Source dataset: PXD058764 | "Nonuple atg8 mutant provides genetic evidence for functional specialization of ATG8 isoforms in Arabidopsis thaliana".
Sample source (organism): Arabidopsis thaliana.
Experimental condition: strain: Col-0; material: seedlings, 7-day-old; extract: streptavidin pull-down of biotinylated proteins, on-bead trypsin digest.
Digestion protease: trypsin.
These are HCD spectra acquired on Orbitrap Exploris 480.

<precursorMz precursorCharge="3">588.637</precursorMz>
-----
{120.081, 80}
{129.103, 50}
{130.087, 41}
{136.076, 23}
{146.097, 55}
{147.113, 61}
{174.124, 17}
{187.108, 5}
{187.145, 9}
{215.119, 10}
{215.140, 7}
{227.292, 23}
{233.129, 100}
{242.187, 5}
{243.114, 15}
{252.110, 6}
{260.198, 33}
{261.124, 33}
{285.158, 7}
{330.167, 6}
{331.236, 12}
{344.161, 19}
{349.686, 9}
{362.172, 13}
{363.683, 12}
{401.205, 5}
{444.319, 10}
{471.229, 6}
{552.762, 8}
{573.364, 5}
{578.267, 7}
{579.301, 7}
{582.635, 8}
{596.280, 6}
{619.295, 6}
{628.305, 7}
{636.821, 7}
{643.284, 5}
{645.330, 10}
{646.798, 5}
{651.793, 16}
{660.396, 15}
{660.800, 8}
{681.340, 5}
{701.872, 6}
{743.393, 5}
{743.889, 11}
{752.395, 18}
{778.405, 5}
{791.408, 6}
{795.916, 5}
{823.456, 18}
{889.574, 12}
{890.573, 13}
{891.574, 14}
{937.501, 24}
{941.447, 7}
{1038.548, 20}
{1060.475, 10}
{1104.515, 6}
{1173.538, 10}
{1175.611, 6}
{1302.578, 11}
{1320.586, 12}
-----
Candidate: (+26.02)-FSTLNHTNYSELALK, 80%; other, 20%
Fragment ions: 233.13 (a2) | 120.08 (immonium F) | 147.11 (y1) | 146.10 (a1) | 129.10 (y1-H2O) | 130.09 (y1-NH3) | 260.20 (y2) | 261.12 (b2) | 937.50 (y8) | 136.08 (immonium Y) | 1038.55 (y9) | 344.16 (b3-H2O) | 823.46 (y7) | 752.40 (y13++) | 651.79 (b11-H2O++) | 243.11 (b2-H2O) | 660.40 (y6) | 362.17 (b3) | 1320.59 (b11) | 331.24 (y3) | 363.68 (b6++) | 1302.58 (b11-H2O) | 743.89 (y13-NH3++) | 444.32 (y4) | 645.33 (y11++) | 1173.54 (b10-H2O) | 187.15 (int(TL-CO)) | 582.64 (parent-H2O+++) | 660.80 (b11++) | 552.76 (b9++) | 579.30 (y10-H2O++) | 636.82 (y11-NH3++) | 215.14 (int(TL)) | 941.45 (b8) | 330.17 (int(SEL)) | 471.23 (b8++) | 701.87 (y12++) | 252.11 (int(NH)) | 1175.61 (y10) | 1104.52 (b9) | 596.28 (b10++) | 401.21 (int(SELA)) | 743.39 (y13-H2O++) | 573.36 (y5) | 242.19 (y2-H2O) | 795.92 (y14++)